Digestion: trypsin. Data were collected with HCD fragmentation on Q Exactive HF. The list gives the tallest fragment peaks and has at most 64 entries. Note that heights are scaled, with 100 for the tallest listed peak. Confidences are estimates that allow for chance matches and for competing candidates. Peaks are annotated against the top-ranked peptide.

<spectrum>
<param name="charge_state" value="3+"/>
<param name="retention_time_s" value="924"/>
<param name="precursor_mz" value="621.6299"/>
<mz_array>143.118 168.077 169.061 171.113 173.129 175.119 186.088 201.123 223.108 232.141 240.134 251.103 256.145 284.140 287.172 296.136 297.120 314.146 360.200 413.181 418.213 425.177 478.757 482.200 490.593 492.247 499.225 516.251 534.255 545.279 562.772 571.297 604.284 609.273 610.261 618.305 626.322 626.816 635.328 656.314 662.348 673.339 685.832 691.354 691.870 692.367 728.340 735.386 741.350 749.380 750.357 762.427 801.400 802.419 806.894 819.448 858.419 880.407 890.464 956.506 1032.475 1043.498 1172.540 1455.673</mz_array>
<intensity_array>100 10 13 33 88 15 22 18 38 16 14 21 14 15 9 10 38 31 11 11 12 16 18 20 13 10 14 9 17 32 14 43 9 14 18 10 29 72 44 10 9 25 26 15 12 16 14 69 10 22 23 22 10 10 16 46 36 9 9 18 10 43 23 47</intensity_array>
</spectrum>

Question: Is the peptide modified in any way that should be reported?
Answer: No.

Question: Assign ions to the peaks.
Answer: 175.119 -> y1 +R, 534.255 -> y4 +ETE, 662.348 -> y5 +K, 749.380 -> y6 +S, 492.247 -> y8²⁺ +YA, 685.832 -> y12²⁺, 750.357 -> y13²⁺ +E, 806.894 -> y14²⁺ +I, 251.103 -> b2 +SY, 880.407 -> b8, 741.350 -> y13-H2O²⁺, 656.314 -> b12-H2O²⁺, 223.108 -> a2

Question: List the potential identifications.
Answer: SYIEKGSDYASKETER
Reliability: firm, 99%

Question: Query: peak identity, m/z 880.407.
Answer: m/z 880.407 is labelled b8, which refers to the first 8 residues (SYIEKGSD), charge 1+.

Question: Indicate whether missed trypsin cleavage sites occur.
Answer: 2 (after K5 and K12).

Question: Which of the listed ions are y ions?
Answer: y1, y4, y5, y6, y8, y12, y13 and y14.